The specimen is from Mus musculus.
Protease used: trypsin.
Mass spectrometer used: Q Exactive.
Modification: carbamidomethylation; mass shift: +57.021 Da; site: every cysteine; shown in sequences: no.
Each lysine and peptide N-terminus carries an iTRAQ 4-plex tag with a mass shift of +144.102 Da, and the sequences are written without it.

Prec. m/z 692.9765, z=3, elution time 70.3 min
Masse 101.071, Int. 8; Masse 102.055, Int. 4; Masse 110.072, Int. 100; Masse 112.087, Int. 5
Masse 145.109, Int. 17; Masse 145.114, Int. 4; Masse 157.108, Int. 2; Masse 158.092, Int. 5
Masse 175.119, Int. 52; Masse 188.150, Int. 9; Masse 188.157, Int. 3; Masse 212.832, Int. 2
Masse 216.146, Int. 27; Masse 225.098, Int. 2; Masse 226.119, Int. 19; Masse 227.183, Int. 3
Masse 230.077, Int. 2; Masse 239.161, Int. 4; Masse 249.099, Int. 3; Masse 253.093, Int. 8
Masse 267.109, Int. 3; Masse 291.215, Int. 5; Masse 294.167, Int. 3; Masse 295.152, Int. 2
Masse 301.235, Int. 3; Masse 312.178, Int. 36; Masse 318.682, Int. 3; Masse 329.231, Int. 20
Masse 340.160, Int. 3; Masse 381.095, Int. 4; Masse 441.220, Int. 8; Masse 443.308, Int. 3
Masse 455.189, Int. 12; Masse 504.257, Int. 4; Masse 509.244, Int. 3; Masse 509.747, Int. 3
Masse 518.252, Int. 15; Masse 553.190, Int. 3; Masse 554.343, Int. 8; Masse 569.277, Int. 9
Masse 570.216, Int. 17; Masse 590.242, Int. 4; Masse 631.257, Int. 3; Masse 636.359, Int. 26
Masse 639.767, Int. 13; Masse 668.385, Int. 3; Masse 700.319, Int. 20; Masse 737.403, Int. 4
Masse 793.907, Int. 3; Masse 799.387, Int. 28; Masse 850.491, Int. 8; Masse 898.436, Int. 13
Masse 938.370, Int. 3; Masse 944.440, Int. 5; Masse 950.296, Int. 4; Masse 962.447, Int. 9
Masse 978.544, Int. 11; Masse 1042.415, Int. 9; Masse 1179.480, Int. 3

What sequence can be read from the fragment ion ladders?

Precursor at m/z 692.9765 and 3+, hence neutral mass 2075.908 Da.

y series read C-terminus first; origin at water plus a proton (19.018):
y1 175.119: +156.101 = R
y2 312.178: +137.059 = H
y3 441.220: +129.042 = E
y4 569.277: +128.057 = Q
y5 700.319: +131.042 = M
y6 799.387: +99.068 = V
y7 1042.415: +243.028 = Y(+79.97)
y8 1179.480: +137.065 = H
Remaining mass between the last y ion and MH+: 897.43 = a gap that this step does not resolve

b series read N-terminus first; origin at a proton (1.007):
b1 216.146: +215.139 = A with the terminal +144.10
b2 329.231: +113.085 = L/I
b4 554.343: +225.112 = perhaps P + Q (order unknown)
b5 668.385: +114.042 = N
b7 898.436: +230.051 = perhaps D + D

From these steps alone: AL<225.112>N<230.051>HY[+79.9663]VMQEHR. Read L as L or I.

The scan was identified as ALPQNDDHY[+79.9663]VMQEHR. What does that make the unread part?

225.112: PQ, 225.111 by calculation
230.051: DD, 230.054 by calculation
Total: 2075.901 Da calculated, 2075.908 Da from the precursor.

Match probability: 0.99
Fragment ions: 101.071 [imm(Q)]; 102.055 [imm(E)]; 110.072 [imm(H)]; 112.087 [imm(R-NH3)]; 145.109 [whole tag]; 157.108 [y1-H2O]; 158.092 [y1-NH3]; 175.119 [y1]; 188.150 [a1]; 216.146 [b1]; 225.098 [int. DH-CO]; 226.119 [int. PQ]; 230.077 [int. ND]; 249.099 [int. EH-H2O]; 253.093 [int. DH]; 267.109 [int. EH]; 294.167 [y2-H2O]; 295.152 [y2-NH3]; 301.235 [a2]; 312.178 [y2]; 329.231 [b2]; 340.160 [int. PQN]; 381.095 [int. HY[+79.9663]]; 441.220 [y3]; 455.189 [int. PQND]; 509.244 [b8-H2O²⁺]; 509.747 [b8-H2O²⁺ isotope]; 518.252 [b8²⁺]; 554.343 [b4]; 569.277 [y4]; 570.216 [int. PQNDD]; 590.242 [y8²⁺]; 631.257 [b9-NH3²⁺]; 639.767 [b9²⁺]; 668.385 [b5]; 700.319 [y5]; 799.387 [y6]; 898.436 [b7]; 1042.415 [y7]; 1179.480 [y8]